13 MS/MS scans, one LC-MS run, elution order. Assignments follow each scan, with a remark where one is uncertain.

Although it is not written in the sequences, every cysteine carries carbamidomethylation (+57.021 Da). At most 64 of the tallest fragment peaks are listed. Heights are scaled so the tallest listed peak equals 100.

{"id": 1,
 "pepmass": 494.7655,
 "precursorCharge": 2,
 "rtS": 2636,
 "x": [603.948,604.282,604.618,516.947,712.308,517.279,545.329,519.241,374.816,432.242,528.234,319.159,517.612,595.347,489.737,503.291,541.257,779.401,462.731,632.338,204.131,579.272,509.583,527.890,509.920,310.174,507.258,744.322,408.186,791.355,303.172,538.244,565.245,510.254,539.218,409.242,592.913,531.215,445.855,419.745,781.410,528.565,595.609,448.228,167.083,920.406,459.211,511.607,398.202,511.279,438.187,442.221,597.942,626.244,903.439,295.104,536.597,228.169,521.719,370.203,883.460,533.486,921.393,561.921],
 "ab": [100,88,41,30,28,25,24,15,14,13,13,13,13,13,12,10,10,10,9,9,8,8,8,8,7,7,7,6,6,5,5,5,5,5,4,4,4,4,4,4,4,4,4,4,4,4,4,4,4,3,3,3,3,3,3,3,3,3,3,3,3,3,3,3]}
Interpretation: EGGSIILDGK 60%
Peak labels:
- 204.131: y2
- 319.159: y3
- 432.242: y4
- 545.329: y5

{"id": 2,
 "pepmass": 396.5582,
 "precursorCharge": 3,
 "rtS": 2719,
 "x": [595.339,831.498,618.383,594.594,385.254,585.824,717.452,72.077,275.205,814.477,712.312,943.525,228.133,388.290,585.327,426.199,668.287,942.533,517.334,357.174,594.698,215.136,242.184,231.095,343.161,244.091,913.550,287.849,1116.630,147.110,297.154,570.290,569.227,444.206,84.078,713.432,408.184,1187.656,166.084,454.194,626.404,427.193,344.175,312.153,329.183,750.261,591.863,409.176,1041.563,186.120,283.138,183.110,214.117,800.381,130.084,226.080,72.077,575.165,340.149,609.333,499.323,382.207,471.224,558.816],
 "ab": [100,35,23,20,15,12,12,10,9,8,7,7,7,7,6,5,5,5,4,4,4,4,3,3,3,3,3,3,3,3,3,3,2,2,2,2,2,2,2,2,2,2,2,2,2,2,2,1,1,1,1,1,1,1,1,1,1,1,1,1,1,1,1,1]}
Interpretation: AGVENVTELKK 99%
Peak labels:
- 147.110: y1
- 275.205: y2
- 388.290: y3
- 517.334: y4
- 618.383: y5
- 717.452: y6
- 831.498: y7
- 1116.630: y10
- 558.816: y10^2+
- 228.133: b3
- 357.174: b4
- 471.224: b5
- 570.290: b6
- 800.381: b8
- 1041.563: b10
- 130.084: y1-NH3
- 499.323: y4-H2O
- 814.477: y7-NH3
- 942.533: y8-H2O
- 943.525: y8-NH3
- 454.194: b5-NH3
- 329.183: a4
- 343.161: int VEN
- 444.206: int ENVT

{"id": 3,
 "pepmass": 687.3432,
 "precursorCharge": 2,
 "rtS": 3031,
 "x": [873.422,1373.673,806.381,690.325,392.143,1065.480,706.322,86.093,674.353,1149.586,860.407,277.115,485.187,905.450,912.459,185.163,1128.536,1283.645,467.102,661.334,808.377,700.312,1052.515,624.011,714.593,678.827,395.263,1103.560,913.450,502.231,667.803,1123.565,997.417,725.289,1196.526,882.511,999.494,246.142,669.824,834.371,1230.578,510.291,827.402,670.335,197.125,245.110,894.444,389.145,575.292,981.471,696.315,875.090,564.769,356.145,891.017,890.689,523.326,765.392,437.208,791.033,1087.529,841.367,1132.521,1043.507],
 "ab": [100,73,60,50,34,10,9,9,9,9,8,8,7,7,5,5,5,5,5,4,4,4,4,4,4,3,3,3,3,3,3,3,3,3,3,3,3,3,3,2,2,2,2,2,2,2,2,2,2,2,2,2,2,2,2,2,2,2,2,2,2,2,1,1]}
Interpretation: EIISHANFSEQV 45%
Peak labels:
- 246.142: y2
- 765.392: b7
- 912.459: b8
- 999.494: b9
- 1128.536: b10
- 564.769: b10^2+
- 894.444: b8-H2O
- 981.471: b9-H2O
- 678.827: parent-NH3^2+
- 1373.673: parent

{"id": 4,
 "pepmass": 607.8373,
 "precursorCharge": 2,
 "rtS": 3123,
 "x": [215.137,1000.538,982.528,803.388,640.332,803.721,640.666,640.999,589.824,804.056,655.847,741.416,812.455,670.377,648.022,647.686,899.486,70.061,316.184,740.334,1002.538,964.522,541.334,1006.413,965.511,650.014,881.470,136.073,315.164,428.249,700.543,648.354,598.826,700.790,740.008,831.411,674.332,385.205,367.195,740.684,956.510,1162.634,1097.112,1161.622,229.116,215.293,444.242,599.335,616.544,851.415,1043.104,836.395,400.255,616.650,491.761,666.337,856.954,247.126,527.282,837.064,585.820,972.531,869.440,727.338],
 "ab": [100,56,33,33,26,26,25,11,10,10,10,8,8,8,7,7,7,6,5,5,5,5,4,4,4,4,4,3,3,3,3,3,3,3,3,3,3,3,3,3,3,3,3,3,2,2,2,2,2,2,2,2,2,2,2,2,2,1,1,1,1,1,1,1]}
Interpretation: AKDILEAASTPV 99%
Peak labels:
- 215.137: y2
- 316.184: y3
- 674.332: y7
- 315.164: b3
- 428.249: b4
- 541.334: b5
- 670.377: b6
- 741.416: b7
- 812.455: b8
- 899.486: b9
- 1000.538: b10
- 385.205: y4-H2O
- 527.282: y6-H2O
- 881.470: b9-H2O
- 982.528: b10-H2O
- 491.761: b10-H2O^2+
- 400.255: a4
- 972.531: a10
- 598.826: parent-H2O^2+
- 229.116: int DI

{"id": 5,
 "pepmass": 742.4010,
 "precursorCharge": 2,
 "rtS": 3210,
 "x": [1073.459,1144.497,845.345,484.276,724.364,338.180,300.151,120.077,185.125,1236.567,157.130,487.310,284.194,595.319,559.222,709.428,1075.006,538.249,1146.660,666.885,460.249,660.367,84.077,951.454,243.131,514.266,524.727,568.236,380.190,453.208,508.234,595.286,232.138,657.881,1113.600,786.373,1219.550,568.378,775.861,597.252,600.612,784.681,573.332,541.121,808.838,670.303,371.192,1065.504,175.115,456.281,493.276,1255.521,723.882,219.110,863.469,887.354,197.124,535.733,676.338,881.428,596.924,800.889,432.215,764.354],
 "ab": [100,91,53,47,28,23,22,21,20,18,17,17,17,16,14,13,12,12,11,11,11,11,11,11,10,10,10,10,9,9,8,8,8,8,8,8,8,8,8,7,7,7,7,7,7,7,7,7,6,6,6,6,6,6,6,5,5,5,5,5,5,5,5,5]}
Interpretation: EIKPENLSLLN[Deamidated]GR 45%
Peak labels:
- 175.115: y1
- 232.138: y2
- 460.249: y4
- 573.332: y5
- 660.367: y6
- 1113.600: y10
- 243.131: b2

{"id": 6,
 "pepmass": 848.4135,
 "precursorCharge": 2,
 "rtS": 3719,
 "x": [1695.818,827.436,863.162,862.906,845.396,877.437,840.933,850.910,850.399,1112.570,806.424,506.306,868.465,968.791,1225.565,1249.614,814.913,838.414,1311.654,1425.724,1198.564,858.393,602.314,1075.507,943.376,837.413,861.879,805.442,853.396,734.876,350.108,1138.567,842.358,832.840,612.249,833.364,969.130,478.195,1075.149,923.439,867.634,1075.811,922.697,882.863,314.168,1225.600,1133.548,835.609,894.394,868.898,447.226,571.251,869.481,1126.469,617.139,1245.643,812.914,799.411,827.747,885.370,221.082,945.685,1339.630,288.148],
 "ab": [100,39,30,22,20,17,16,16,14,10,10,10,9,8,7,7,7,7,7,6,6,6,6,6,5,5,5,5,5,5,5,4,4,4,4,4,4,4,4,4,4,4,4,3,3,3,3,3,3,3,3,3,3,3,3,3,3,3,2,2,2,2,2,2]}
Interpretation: TTPDGNIEPPINPVTM 30%
Peak labels:
- 447.226: y4
- 868.465: y8
- 1249.614: b12
- 1695.818: parent

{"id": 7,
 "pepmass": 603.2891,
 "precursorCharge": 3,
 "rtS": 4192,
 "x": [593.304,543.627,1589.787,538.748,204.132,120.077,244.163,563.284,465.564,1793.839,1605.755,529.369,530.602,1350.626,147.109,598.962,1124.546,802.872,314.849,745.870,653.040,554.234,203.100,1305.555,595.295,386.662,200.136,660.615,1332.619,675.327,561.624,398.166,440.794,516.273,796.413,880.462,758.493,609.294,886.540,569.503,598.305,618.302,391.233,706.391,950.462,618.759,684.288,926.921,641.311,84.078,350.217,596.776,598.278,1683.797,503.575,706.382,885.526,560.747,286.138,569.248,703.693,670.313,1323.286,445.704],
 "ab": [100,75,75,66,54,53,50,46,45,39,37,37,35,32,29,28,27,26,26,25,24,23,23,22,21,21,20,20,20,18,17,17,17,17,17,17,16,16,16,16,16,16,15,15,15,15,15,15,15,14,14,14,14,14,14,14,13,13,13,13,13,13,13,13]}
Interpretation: unassigned

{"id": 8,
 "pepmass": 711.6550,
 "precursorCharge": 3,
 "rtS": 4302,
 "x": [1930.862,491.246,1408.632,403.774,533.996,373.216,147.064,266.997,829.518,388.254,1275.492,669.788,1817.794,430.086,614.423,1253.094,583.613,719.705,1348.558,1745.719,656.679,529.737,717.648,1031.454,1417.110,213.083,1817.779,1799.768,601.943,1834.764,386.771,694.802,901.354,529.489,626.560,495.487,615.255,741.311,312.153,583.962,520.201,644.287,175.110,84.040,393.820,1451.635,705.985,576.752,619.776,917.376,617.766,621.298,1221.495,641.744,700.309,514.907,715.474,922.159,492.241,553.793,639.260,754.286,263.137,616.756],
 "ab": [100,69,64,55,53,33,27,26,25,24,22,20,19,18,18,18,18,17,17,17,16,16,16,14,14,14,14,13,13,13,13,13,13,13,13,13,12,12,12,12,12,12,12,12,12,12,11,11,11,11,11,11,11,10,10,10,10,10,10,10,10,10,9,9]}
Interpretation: unknown

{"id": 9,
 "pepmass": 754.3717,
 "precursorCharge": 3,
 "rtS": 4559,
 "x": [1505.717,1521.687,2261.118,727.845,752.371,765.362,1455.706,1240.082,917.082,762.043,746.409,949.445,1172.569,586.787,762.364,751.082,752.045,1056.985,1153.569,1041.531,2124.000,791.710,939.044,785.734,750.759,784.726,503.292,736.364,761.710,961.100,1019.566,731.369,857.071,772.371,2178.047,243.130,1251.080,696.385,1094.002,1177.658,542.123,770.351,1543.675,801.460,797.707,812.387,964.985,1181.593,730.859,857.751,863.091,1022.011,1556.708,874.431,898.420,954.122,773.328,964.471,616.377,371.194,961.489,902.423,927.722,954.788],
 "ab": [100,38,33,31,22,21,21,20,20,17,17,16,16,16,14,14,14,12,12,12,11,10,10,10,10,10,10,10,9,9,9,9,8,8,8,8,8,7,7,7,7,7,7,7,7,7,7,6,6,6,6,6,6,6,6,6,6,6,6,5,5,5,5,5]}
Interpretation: FAGGIADDTASTIFANALGTGIR + a sodium ion in place of a proton (+21.982 Da) (site open) 40%
Peak labels:
- 503.292: y5
- 616.377: y6
- 801.460: y8
- 1019.566: y10
- 696.385: y14^2+
- 964.985: y19^2+
- 1022.011: y21^2+
- 1556.708: b16-H2O
- 2261.118: parent

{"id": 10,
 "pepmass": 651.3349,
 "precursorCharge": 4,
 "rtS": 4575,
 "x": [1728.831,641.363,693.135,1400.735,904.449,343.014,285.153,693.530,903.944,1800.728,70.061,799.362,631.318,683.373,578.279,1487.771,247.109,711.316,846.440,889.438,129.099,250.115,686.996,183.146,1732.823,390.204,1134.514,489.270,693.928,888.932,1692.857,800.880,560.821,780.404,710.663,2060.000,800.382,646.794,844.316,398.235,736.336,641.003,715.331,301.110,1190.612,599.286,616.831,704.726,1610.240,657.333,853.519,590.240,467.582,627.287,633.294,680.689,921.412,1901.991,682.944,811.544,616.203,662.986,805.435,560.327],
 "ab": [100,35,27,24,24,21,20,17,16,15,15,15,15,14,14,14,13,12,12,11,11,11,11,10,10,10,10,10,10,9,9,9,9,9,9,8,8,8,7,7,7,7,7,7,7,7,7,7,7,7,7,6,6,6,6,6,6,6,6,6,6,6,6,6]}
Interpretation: N[Deamidated]GGAILGVIDGFSPLGVETEEDKRK 70%
Peak labels:
- 1190.612: y10
- 1400.735: y12
- 467.582: y12^3+
- 1487.771: y13
- 846.440: y15^2+
- 903.944: y16^2+
- 301.110: b4
- 683.373: b8
- 1901.991: y17-H2O
- 904.449: y16^2+ 13C

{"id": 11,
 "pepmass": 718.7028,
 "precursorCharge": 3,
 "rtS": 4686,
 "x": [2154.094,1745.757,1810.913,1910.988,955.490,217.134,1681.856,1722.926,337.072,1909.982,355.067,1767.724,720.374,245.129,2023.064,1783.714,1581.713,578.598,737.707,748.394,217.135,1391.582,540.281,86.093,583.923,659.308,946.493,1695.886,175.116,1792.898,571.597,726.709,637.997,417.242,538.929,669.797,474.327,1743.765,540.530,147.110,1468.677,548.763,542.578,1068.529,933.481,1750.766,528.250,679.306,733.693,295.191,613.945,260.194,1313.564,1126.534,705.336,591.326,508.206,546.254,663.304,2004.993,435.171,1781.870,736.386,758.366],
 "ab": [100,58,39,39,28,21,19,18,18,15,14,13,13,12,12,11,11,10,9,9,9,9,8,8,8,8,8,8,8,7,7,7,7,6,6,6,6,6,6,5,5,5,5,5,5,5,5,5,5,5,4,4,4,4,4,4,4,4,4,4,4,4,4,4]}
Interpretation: MLVDSLGDIVITNDGVTILK with a calcium ion in place of two protons (+37.947 Da); the site is not settled 90%
Peak labels:
- 147.110: y1
- 260.194: y2
- 474.327: y4
- 748.394: y14^2+
- 1695.886: y16
- 1810.913: y17
- 1909.982: y18
- 955.490: y18^2+
- 2023.064: y19
- 245.129: b2
- 546.254: b5
- 1581.713: b15
- 1792.898: y17-H2O
- 946.493: y18-H2O^2+
- 528.250: b5-H2O
- 217.135: a2
- 2154.094: parent

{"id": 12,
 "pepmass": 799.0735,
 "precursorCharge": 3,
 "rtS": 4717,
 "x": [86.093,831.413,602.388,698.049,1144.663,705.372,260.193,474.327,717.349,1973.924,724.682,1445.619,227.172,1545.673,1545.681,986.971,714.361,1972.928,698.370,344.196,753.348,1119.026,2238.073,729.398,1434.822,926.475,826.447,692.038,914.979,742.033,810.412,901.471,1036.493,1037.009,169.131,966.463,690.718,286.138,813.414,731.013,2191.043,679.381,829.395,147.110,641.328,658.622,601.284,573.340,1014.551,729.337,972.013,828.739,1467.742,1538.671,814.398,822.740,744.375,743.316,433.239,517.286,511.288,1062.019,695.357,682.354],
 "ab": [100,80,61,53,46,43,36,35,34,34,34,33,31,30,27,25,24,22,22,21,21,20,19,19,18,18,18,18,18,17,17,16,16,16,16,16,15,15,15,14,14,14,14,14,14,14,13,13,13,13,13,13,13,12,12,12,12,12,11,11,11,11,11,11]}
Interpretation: unknown

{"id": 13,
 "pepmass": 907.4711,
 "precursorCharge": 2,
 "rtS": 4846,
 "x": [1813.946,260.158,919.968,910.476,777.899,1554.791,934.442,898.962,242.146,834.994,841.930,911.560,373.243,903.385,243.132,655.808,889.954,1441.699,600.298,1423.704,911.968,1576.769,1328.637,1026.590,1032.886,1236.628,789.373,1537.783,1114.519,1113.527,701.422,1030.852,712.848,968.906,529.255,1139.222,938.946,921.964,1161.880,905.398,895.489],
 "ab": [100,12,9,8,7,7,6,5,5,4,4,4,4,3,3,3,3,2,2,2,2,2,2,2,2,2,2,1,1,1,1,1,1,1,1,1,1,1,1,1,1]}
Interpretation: TLAENAGMDPINTLIQL 99%
Peak labels:
- 260.158: y2
- 373.243: y3
- 701.422: y6
- 911.560: y8
- 1026.590: y9
- 529.255: b5
- 600.298: b6
- 903.385: b9
- 1113.527: b11
- 1328.637: b13
- 1441.699: b14
- 1554.791: b15
- 243.132: y2-NH3
- 1423.704: b14-H2O
- 1537.783: b15-NH3
- 898.962: parent-NH3^2+
- 1813.946: parent

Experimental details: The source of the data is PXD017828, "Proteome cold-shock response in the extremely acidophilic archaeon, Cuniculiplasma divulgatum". Sample: Cuniculiplasma divulgatum. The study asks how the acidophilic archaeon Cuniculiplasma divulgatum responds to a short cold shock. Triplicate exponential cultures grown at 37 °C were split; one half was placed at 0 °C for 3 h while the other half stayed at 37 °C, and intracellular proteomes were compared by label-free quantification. Conditions of this sample: strain: S5 (JCM 30642T); material: cells; medium: modified DSMZ medium 88. The proteins were cleaved with trypsin.